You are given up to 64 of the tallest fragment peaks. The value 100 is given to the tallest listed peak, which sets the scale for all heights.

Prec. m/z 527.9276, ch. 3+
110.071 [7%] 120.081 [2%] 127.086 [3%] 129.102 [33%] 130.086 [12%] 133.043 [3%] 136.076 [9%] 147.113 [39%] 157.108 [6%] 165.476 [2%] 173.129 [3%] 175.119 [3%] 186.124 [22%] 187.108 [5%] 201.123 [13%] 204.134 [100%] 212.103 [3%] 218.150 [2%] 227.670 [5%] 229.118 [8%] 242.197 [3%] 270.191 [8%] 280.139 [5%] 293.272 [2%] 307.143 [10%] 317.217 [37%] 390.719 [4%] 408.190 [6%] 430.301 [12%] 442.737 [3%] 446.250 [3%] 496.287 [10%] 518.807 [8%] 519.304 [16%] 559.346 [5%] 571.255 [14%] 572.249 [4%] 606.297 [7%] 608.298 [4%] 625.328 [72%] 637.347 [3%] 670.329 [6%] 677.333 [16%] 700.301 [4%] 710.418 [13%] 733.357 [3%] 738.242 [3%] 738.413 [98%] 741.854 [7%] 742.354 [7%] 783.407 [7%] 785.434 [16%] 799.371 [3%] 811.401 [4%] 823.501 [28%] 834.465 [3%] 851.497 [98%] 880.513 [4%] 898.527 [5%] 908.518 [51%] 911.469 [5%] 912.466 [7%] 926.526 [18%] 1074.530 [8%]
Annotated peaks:
- y1, 147.11
- y2, 307.14
- y3, 408.19
- y4, 571.26
- y6, 783.41
- y7, 911.47
- y8, 1074.53
- y9++, 606.30
- y11++, 677.33
- y12++, 741.85
- b2, 229.12
- b7, 799.37
- y1-H2O, 129.10
- y1-NH3, 130.09
- a2, 201.12
- imm H, 110.07
- imm C(cam), 133.04
- imm Y, 136.08
- y12++ M+1, 742.35
Candidate: VEAAHYQLVYTC(cam)K (confidence 0.99)
Modifications: carbamidomethylation on C12
Molecular formula: C71H108N18O21S
Monoisotopic mass: 1580.7657 Da
Backbone bonds with an ion: 10 of 12
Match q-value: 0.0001
Protein's organism: Homo sapiens
Observed mass: 1580.761 Da
Order taken from the database: L8-V9
Apparently also in the isolation window: RIPEEILGK, charge 2, m/z 527.82; its peaks: y2 204.13, b2 270.19, y3 317.22, y4 430.30, b4 496.29, y5 559.35, b5 625.33, b6 738.41, y7 785.43, b7 851.50, y8 898.53, b8 908.52

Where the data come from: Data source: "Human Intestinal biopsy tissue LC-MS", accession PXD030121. Sample source (organism): Homo sapiens. Sample details: material: colon biopsy tissue; clinical group: severe ulcerative colitis; treatment: none (no infliximab history). The protein sample was treated with trypsin for digestion. Acquisition details: instrument Orbitrap Exploris 480, fragmentation HCD.